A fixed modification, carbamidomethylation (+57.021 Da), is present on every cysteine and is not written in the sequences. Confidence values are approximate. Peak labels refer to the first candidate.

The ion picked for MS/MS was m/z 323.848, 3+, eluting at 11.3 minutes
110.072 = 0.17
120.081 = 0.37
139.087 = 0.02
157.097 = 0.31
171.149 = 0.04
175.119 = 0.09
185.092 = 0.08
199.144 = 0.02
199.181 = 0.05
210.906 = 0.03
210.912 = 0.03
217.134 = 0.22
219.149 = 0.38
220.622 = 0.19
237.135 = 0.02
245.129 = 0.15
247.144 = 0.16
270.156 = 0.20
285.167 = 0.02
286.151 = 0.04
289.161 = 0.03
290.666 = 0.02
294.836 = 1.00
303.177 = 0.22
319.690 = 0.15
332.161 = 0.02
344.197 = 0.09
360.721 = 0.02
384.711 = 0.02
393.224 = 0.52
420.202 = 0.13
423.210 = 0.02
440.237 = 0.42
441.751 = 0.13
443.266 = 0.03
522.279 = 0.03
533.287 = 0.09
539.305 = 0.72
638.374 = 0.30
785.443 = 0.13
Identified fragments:
ion	m/z
y1 +R	175.119
y2 +Q	303.177
y3 +H	440.237
y3(2+)	220.622
y4 +V	539.305
y4(2+)	270.156
y5 +V	638.374
y5(2+)	319.690
y6 +F	785.443
y6(2+)	393.224
y7(2+) +P	441.751
y7(3+)	294.836
b2 +SP	185.092
b3 +F	332.161
y2-18	285.167
y2-17	286.151
y3-17	423.210
y4-17	522.279
y6-17(2+)	384.711
a2	157.097
VV-28 internal	171.149
VV internal	199.144
PF-28 internal	217.134
FV-28 internal	219.149
VH internal	237.135
PF internal	245.129
FV internal	247.144
PFV internal	344.197
PFVV internal	443.266
imm. H	110.072
imm. F	120.081
Call: SPFVVHQR, 0.99
Calculated mass: 968.5192 Da; Intensity explained: 94%; Neutral mass: 968.522 Da; Order not shown by the fragments: none

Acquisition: The sample was taken from Homo sapiens. Conditions of this sample: strain: U2OS; material: cells; method: Q Exactive HF; fraction: F5. The proteins underwent trypsin digestion. The spectra were recorded with HCD fragmentation.